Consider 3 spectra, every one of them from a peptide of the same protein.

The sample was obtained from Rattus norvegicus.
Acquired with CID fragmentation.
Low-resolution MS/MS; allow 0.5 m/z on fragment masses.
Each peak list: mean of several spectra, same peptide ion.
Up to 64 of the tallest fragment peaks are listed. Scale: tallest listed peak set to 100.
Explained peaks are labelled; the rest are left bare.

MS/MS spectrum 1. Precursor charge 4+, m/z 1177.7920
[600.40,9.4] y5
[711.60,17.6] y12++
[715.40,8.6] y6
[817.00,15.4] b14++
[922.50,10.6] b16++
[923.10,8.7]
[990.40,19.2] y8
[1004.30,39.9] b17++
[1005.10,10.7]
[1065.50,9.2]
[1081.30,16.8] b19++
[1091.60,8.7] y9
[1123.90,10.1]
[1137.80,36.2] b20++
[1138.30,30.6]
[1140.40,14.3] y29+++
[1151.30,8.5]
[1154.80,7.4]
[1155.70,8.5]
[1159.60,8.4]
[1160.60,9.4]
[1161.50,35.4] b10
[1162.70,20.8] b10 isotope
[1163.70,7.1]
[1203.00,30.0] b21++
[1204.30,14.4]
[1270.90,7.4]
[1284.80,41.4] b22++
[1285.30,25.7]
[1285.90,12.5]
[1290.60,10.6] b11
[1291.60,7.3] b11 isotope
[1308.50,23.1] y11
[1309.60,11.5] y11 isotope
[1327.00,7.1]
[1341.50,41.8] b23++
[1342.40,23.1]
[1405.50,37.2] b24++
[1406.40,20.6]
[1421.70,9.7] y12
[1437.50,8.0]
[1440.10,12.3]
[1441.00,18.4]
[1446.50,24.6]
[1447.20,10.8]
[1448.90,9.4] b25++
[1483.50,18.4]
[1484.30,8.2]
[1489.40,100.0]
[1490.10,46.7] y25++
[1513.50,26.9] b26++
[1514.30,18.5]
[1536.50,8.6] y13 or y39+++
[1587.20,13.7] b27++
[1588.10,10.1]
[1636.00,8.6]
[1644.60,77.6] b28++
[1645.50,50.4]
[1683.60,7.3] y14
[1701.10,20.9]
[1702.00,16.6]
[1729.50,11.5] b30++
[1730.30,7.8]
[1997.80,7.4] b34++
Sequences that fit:
1. TNTFRPTMPDEVSRPNYPGIMYLQSEFDLGC(cam)TC(cam)DDKVEPK - very strong

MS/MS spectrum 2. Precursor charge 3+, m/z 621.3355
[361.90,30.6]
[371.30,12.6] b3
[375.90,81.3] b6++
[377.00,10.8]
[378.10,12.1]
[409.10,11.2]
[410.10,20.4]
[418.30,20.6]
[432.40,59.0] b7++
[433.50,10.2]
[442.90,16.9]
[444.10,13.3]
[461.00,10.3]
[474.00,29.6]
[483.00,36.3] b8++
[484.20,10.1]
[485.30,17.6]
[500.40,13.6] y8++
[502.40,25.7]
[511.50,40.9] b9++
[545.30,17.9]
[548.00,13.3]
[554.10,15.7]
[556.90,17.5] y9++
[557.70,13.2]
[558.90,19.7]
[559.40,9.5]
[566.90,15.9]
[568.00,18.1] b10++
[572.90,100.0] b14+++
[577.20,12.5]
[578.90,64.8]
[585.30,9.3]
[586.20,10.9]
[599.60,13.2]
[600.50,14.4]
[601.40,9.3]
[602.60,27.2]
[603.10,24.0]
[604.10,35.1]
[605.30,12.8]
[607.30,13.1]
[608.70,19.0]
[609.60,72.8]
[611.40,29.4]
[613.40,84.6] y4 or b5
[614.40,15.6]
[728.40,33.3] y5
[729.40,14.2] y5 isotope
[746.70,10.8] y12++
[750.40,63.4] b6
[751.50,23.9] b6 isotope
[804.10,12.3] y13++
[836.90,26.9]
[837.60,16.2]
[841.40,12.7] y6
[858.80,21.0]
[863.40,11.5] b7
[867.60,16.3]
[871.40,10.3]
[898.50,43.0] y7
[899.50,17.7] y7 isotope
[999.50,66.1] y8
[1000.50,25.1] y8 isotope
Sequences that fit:
1. VRDIEHLTGLDFYRK - very strong

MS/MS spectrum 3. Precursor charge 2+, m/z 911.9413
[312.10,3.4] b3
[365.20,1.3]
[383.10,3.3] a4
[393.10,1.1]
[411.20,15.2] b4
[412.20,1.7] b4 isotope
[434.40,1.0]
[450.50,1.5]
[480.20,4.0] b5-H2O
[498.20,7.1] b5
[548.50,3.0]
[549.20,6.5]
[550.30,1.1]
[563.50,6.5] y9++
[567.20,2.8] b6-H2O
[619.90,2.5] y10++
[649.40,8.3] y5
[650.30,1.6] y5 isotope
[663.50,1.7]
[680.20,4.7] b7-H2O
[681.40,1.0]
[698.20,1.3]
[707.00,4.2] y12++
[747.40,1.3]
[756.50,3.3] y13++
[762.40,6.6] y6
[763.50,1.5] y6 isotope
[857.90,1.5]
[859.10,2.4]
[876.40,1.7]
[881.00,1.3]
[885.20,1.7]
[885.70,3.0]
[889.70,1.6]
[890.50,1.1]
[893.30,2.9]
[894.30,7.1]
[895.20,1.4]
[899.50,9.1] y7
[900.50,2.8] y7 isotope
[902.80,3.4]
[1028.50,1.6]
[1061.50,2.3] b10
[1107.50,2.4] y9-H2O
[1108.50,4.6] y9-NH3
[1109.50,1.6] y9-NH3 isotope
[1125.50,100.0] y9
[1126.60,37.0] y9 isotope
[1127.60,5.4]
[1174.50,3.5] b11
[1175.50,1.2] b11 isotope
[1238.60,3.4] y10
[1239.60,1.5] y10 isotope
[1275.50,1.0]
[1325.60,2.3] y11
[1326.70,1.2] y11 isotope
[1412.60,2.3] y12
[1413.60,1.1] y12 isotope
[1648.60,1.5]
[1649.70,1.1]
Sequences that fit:
1. Q(pyro)AEVSSIPEHLTNC(cam)VR - very strong

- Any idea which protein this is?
  Autotaxin (Enpp2, Q64610).

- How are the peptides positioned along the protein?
  TNTFRPTMPDEVSRPNYPGIMYLQSEFDLGCTCDDKVEPK (536-575), QAEVSSIPEHLTNCVR (663-678), VRDIEHLTGLDFYRK (851-865).

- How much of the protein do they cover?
  8% (71 of 887 residues).